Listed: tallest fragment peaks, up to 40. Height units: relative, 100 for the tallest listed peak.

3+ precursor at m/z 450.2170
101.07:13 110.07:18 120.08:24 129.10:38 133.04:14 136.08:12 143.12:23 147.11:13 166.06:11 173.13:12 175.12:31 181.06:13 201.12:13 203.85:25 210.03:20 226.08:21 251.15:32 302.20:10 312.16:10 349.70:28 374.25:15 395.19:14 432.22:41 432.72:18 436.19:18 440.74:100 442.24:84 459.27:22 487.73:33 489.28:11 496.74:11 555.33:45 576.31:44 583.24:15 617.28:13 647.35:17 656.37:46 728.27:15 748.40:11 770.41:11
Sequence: QDIEDTASDAKR
Conf.: very strong
Modifications: none
Molecular formula: C53H89N17O24
Monoisotopic mass: 1347.6266 Da
Error: +1.9 ppm
Intensity explained: 23%
Cleavages seen: 7 of 11
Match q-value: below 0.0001
From protein: DNA-binding protein RFX5 (RFX5, P48382)
Protein positions: 453-464
Observed mass: 1347.629 Da
Residues whose order the peaks leave open: Q1-I3, E4-D5, A10-K11
Peak labels: y5 576.31, y9-H2O++ 487.73, y1 175.12, b2-H2O 226.08, y6 647.35, b5-H2O 583.24, y3 374.25, a1 101.07, y9++ 496.74, y7 748.40, y4 489.28

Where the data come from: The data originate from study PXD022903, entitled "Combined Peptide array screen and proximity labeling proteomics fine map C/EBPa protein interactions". Sample organism: Homo sapiens. For digestion, trypsin was used. Precursor fragmentation: HCD.